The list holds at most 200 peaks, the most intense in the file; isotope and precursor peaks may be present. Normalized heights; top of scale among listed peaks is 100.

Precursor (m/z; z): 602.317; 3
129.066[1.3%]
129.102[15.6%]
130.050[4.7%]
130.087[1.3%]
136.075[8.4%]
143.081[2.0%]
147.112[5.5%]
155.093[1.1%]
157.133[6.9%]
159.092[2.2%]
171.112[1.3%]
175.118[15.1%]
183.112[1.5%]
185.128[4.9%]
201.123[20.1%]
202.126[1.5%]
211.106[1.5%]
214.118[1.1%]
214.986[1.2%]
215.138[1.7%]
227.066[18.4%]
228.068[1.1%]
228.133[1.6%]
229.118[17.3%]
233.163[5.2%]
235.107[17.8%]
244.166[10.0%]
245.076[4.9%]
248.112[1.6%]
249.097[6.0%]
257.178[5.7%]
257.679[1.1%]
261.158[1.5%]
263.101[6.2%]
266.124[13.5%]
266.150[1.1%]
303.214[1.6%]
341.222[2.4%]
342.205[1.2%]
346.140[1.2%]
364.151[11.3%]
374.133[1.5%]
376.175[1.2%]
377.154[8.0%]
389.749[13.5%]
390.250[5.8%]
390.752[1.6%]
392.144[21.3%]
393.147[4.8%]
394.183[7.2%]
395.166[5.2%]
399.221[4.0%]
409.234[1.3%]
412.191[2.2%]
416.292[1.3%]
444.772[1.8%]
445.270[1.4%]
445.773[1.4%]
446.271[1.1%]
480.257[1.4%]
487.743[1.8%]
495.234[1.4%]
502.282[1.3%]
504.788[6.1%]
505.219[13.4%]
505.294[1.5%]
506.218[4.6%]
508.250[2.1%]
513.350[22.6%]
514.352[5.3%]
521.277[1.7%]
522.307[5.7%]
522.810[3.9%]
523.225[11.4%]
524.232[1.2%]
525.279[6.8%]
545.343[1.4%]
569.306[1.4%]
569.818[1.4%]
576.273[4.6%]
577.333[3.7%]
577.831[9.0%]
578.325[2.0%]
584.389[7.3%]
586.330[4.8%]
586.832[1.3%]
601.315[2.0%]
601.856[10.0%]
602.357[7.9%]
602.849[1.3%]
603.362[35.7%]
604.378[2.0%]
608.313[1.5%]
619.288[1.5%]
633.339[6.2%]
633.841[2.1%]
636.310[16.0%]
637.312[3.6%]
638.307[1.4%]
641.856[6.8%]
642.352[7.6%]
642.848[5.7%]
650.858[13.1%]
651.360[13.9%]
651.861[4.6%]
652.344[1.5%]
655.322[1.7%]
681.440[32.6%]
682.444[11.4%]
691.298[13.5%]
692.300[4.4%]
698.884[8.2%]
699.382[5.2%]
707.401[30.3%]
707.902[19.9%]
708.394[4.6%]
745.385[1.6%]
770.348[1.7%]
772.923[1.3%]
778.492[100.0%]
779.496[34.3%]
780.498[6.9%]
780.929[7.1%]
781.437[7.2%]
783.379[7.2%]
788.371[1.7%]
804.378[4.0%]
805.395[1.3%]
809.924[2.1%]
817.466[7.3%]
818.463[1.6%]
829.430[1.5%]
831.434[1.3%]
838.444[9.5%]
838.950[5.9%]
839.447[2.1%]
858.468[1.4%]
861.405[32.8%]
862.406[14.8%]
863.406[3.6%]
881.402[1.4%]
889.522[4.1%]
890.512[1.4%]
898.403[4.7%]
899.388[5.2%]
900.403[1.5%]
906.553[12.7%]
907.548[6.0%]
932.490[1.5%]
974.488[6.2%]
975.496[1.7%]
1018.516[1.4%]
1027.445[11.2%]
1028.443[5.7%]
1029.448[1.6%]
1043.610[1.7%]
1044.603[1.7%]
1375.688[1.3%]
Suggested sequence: (+42.01)-SDFLEQHQPPAPLKR
Estimated confidence: 99%
Close rivals: none
Modifications: acetylation on the N-terminus
Monoisotopic mass: 1803.9268 Da
Bonds covered: 14 of 14
Measured neutral mass: 1803.929 Da
Stretches of unproven order: none
Interpreted peaks: y1 175.118 | y2 303.214 | y3 416.292 | y4 513.350 | y4^2 257.178 | y5 584.389 | y6 681.440 | y6^2 341.222 | y7 778.492 | y7^2 389.749 | y8 906.553 | y9 1043.610 | y9^2 522.307 | y10^2 586.330 | y11^2 650.858 | y12^2 707.401 | y13^2 780.929 | y14^2 838.444 | b1 130.050 | b2 245.076 | b3 392.144 | b7 899.388 | b8 1027.445 | y8-NH3 889.522 | y10-NH3^2 577.831 | y11-H2O^2 641.856 | y11-NH3^2 642.352 | y12-NH3^2 698.884 | b2-H2O 227.066 | b3-H2O 374.133 | b8-H2O^2 505.219 | a3 364.151 | internal FL-CO 233.163 | internal DF-CO 235.107 | internal FL 261.158 | internal DF 263.101 | internal QH 266.124 | internal PPA 266.150 | internal EQH-H2O 377.154 | internal QHQ 394.183 | internal EQH 395.166 | internal LEQH 508.250 | internal EQHQ 523.225 | internal PPAPLK 604.378 | b2-H2O+i 228.068 | y4^2+i 257.679 | y7^2+i 390.250 | y7^2+2i 390.752 | b3+i 393.147 | y4+i 514.352 | y9^2+i 522.810 | internal EQHQ+i 524.232 | y10^2+i 586.832 | y11^2+i 651.360 | y11^2+2i 651.861 | y6+i 682.444 | y12-NH3^2+i 699.382 | y12^2+i 707.902 | y7+i 779.496 | y7+2i 780.498 | y13^2+i 781.437 | y14^2+i 838.950 | y14^2+2i 839.447 | y8+i 907.548 | b8+i 1028.443 | b8+2i 1029.448

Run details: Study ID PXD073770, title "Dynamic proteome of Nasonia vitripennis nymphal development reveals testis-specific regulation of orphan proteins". organism=Nasonia vitripennis. Proteins were subjected to digestion with trypsin. The measurements were made on Q Exactive HF.